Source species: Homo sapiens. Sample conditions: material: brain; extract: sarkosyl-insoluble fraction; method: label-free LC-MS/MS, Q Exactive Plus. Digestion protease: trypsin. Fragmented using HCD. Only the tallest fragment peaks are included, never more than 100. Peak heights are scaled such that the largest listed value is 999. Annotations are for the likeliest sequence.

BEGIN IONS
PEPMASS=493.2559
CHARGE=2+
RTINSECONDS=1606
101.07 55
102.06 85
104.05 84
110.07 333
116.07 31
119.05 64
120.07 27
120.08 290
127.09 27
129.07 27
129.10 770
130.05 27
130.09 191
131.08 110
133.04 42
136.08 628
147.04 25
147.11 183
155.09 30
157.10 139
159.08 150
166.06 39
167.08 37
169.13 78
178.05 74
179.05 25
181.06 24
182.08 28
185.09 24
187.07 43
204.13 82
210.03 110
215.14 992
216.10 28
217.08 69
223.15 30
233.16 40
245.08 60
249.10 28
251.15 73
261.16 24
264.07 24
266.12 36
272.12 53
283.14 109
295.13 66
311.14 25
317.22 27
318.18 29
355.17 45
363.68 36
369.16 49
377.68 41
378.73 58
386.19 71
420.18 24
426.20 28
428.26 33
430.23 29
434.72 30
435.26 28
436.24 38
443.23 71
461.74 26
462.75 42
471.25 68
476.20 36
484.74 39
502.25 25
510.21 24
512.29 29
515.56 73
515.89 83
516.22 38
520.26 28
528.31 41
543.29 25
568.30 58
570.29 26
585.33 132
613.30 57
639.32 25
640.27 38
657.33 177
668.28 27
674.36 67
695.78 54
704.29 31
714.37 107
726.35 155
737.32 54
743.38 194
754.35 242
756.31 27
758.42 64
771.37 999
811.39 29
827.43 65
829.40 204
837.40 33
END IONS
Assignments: y2 at 215.14 | y4 at 443.23 | y7 at 827.43 | b2 at 159.08 | b4 at 428.26 | b5 at 543.29 | b6 at 657.33 | b7 at 771.37 | b7(2+) at 386.19 | b8(2+) at 434.72 | y4-NH3 at 426.20 | b6-H2O at 639.32 | b7-NH3 at 754.35 | b7-NH3(2+) at 377.68 | a2 at 131.08 | a7 at 743.38 | parent-NH3(2+) at 484.74
Sequences that fit: {"SAIRDNNPV": "99%"}
Monoisotopic mass: 984.4989 Da | Mass error: -1.6 ppm | Backbone bonds with an ion: 6 of 8 | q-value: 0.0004 | Measured neutral mass: 984.497 Da | Cleavage: one end was not made by the enzyme